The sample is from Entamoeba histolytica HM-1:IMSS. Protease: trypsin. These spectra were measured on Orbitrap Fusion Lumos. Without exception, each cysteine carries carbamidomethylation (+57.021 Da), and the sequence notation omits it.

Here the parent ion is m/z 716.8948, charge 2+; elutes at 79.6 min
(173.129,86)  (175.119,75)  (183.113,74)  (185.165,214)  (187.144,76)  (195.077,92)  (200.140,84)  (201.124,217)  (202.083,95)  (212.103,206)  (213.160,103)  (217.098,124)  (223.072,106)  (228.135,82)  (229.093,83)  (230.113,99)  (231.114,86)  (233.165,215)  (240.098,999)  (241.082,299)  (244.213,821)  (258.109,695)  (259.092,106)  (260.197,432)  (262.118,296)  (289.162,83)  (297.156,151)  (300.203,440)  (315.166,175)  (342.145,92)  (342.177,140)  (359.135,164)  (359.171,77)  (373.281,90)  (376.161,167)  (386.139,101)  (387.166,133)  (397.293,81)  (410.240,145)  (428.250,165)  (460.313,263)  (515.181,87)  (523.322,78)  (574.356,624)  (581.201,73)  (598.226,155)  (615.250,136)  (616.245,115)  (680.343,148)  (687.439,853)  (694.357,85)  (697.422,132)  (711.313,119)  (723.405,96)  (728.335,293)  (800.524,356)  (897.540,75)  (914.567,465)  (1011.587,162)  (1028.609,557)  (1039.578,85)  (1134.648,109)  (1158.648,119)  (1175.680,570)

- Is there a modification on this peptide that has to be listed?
  Nope.

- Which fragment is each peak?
  internal SI-CO at 173.129, internal SI-H2O at 183.113, internal NL-CO at 200.140, internal SI at 201.124, internal NS at 202.083, internal NL at 228.135, internal NN at 229.093, a2 at 230.113, b2-H2O at 240.098, b2-NH3 at 241.082, b2 at 258.109, y2 at 260.197, internal FN at 262.118, internal LNS-H2O at 297.156, internal LNS at 315.166, internal NNL at 342.177, y3 at 373.281, internal FNN at 376.161, b3-H2O at 387.166, internal LLNS at 428.250, y4 at 460.313, y5 at 574.356, b5-H2O at 615.250, y6 at 687.439, b6-H2O at 728.335, y7 at 800.524, y8-NH3 at 897.540, y8 at 914.567, y9-NH3 at 1011.587, y9 at 1028.609, y10-NH3 at 1158.648, y10 at 1175.680

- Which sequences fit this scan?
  {"EQFNNLLNSIIK": 0.99}

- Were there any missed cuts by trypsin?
  There are none.

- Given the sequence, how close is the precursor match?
  Taking 716.8934 as the calculated m/z, the error equals +2.0 ppm.

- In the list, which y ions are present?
  y2, y3, y4, y5, y6, y7, y8, y9 and y10.

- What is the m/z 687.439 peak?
  Ion: y6. m/z: 687.439. Corresponds to the last 6 residues (LNSIIK), charge 1+.